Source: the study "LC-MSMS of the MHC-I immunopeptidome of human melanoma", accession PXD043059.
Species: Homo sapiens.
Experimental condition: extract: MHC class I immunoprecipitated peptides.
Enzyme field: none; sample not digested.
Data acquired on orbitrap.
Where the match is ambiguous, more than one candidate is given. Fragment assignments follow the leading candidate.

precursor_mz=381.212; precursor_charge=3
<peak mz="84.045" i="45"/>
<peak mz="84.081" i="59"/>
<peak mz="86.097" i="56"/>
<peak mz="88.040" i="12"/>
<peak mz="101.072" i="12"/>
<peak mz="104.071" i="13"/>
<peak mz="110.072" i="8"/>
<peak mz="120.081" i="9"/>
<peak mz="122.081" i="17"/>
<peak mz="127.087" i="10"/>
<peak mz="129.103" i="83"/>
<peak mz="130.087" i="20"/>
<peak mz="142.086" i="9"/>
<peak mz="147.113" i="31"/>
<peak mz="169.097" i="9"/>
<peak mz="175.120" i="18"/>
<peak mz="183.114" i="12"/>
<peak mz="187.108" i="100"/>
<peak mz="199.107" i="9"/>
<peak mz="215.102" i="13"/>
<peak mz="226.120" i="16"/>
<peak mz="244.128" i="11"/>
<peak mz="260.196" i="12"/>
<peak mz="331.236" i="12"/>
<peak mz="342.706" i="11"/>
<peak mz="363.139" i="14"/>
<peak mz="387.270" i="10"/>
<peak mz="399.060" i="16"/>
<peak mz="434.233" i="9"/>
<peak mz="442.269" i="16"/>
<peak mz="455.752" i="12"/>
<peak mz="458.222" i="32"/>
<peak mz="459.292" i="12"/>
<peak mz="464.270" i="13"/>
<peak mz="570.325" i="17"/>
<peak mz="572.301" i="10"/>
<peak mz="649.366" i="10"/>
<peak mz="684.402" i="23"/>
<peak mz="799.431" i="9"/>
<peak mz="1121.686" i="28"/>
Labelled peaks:
y1 +K	147.113
y2 +L	260.196
y3 +A	331.236
y4 +Q	459.292
y6 +PQ	684.402
y6^2+	342.706
y7 +D	799.431
y8^2+ +K	464.270
b2 +DV	215.102
b4 +KD	458.222
y1-18	129.103
y1-17	130.087
y4-17	442.269
y5-17	570.325
y8-17^2+	455.752
a1	88.040
a2	187.108
PQ internal	226.120
KD internal	244.128
immonium Q-17	84.045
immonium K-17	84.081
immonium L/I	86.097
immonium Q	101.072
Candidate: DVKDPQQALK
Confidence in the match: 0.99
Modifications: none | Elemental formula: C49H84N14O17 | Theoretical neutral mass: 1140.6139 Da | Backbone bonds with an ion: 7 of 9 | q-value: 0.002 | Source protein: DNA excision repair protein ERCC-1 (ERCC1, P07992) | Residues: 174-183 | Observed mass: 1140.614 Da